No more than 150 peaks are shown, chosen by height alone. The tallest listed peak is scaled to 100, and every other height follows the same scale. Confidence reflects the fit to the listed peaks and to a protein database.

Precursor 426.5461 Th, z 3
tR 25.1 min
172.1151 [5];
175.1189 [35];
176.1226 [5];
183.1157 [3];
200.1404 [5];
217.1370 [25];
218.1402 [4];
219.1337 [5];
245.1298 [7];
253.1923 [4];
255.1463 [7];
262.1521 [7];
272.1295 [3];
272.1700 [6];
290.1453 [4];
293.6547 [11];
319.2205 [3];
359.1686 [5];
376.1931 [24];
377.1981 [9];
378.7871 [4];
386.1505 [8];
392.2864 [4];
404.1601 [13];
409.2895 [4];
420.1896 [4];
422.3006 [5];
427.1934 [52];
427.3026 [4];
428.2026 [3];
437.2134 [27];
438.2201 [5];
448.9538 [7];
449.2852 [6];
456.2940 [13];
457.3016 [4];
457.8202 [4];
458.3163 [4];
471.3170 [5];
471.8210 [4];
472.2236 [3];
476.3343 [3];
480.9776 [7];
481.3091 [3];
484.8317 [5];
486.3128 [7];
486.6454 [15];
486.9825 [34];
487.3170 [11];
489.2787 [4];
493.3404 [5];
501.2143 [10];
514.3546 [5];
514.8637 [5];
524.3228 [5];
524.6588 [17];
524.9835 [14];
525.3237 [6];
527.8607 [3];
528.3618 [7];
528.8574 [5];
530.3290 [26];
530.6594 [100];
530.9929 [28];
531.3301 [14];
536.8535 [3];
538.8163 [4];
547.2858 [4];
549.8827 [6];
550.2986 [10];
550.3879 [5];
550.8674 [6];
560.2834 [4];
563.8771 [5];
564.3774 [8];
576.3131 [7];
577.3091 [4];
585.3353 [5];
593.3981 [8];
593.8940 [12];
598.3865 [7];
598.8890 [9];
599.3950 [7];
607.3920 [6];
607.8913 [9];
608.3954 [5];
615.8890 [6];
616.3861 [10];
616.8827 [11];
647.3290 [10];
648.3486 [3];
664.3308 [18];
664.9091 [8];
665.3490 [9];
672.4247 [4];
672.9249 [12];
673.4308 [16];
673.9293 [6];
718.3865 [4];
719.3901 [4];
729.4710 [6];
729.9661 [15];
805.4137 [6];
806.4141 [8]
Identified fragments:
* 175.1189 = y1 +R
* 290.1453 = y2 +N(+0.98)
* 437.2134 = y3 +F
* 550.2986 = y4 +I
* 404.1601 = b3 +C(+57.02)KD
* 501.2143 = b4 +P
* 420.1896 = y3-17
* 386.1505 = b3-18
* 176.1226 = y1+i
* 438.2201 = y3+i
Matches: {"C(+57.02)KDPINIFN(+0.98)R": "confident, 99%"}
Modified residues: carbamidomethylation on C1 and deamidation on N9; Chemical formula: C55H88N16O17S; Monoisotopic mass: 1276.6234 Da; Explained intensity: 12%; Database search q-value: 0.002; Neutral mass: 1276.616 Da; Order not shown by the fragments: C1-D3, I5-N6

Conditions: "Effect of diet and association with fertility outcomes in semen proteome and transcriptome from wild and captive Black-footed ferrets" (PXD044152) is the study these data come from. The sample was prepared from Mustela nigripes. Protease: trypsin.